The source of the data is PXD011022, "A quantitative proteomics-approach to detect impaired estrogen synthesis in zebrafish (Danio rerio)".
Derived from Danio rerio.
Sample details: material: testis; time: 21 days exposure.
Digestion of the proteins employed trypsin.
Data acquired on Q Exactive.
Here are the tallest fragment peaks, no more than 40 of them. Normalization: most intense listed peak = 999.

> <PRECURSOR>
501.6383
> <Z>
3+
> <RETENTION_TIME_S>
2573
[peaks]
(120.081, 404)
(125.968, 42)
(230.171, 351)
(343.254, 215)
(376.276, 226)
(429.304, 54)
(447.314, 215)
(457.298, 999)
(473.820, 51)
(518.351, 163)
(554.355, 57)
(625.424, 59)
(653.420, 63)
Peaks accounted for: 376.276 y1 +K[TMT6plex]; 447.314 y2 +A; 518.351 y3 +A; 343.254 b1 +[TMT6plex]-I; 457.298 b2 +N; 554.355 b3 +P; 653.420 b4 +V; 429.304 a2; 625.424 a4; 120.081 F immonium; 230.171 cleaved tag
Best candidate: [TMT6plex]-INPVQGFAAK[TMT6plex] (0.99)
Modifications: a TMT 6/10/11-plex tag on the N-terminus and a TMT 6/10/11-plex tag on K10
Monoisotopic mass: 1501.9022 Da
Order taken from the database: Q5-F7